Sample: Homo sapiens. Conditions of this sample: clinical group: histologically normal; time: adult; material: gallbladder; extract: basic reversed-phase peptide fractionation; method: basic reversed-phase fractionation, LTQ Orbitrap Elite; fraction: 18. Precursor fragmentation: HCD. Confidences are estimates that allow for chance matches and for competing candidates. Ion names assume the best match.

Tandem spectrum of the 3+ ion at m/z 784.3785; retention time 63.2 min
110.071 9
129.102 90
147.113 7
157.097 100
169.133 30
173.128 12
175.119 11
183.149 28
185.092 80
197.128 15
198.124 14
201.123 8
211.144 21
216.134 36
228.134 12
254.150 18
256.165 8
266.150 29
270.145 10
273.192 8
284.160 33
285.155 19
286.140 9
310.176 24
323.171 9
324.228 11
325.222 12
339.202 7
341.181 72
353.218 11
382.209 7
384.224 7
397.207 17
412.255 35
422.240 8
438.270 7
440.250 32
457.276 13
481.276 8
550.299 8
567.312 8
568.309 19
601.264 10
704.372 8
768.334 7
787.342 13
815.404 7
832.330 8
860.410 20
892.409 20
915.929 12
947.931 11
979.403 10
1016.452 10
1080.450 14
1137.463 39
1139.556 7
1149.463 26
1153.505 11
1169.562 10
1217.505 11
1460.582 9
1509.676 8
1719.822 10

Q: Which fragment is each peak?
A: 310.18 -> y2, 397.21 -> y3, 601.26 -> y5, 832.33 -> y7, 979.40 -> y8, 1080.45 -> y9, 1217.51 -> y10, 1460.58 -> y12, 787.34 -> y13 2+, 892.41 -> y15 2+, 185.09 -> b2, 284.16 -> b3, 341.18 -> b4, 440.25 -> b5, 568.31 -> b6, 768.33 -> y7-CH4SO, 1016.45 -> y9-CH4SO, 1153.51 -> y10-CH4SO, 1509.68 -> y13-CH4SO, 1719.82 -> y15-CH4SO, 860.41 -> y15-CH4SO 2+, 947.93 -> y16-NH3 2+, 266.15 -> b3-H2O, 323.17 -> b4-H2O, 422.24 -> b5-H2O, 550.30 -> b6-H2O, 157.10 -> a2, 256.17 -> a3, 412.26 -> a5, 169.13 -> internal-PV-CO, 183.15 -> internal-PI-CO, 197.13 -> internal-PV, 198.12 -> internal-SK-H2O, 211.14 -> internal-PI, 216.13 -> internal-SK, 228.13 -> internal-VQ, 254.15 -> internal-PVG, 285.16 -> internal-GVQ, 324.23 -> internal-PIL, 339.20 -> internal-QPI, 353.22 -> internal-PVGV, 382.21 -> internal-GVQP, 384.22 -> internal-VGVQ, 438.27 -> internal-VQPI, 481.28 -> internal-PVGVQ, 567.31 -> internal-PILNE, 704.37 -> internal-PILNEH, 110.07 -> immonium H

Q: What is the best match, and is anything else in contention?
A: SPVGVQPILNEHTFC[Carbamidomethyl]AGM[Oxidation]SKY (99%)

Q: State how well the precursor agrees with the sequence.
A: The deviation from the calculated m/z of 784.3768 is +2.2 ppm.

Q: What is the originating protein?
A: Haptoglobin (HP, P00738), residues 326 to 346.

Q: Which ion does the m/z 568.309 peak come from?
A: m/z 568.309 = b6; the first 6 residues (SPVGVQ), charge 1+.

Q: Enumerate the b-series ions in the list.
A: b2, b3, b4, b5 and b6.